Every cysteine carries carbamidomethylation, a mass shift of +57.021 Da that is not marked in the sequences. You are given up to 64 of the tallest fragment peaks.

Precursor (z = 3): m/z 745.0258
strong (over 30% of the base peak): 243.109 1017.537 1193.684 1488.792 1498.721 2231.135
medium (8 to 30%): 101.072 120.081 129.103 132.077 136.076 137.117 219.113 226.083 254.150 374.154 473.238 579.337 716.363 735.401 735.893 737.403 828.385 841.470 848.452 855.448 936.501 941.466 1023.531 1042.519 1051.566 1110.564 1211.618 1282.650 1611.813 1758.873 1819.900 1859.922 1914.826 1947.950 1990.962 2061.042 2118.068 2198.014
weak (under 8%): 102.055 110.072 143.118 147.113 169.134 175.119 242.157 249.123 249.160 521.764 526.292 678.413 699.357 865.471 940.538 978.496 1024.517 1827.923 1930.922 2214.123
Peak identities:
242.157 → y2
579.337 → y5
737.403 → y7
865.471 → y8
936.501 → y9
1023.531 → y10
1110.564 → y11
1211.618 → y12
1282.650 → y13
1498.721 → y15
1611.813 → y16
1758.873 → y17
1859.922 → y18
1990.962 → y19
243.109 → b2
374.154 → b3
137.117 → y1-18
226.083 → b2-17
101.072 → imm. Q
102.055 → imm. E
110.072 → imm. H
120.081 → imm. F
Possible sequences:
* NQMTFLSEATSSAQGTHSLSK(+8) 99%
Elemental formula: C86[13C]6H149N25[15N]2O35S | Monoisotopic mass: 2232.0572 Da | Intensity explained: 33% | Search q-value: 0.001 | Observed mass: 2232.056 Da | Residues the ladder does not order: N1-Q2, S7-E8, G15-T16, H17-L19, S20-K21

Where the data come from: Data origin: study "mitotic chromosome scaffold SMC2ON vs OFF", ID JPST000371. Sample from Gallus gallus. Recorded for this sample: material: mitotic chromosome scaffold; silac mix: SMC2 on versus SMC2 off. Protease for the digest: trypsin. Source instrument: LTQ Orbitrap Velos.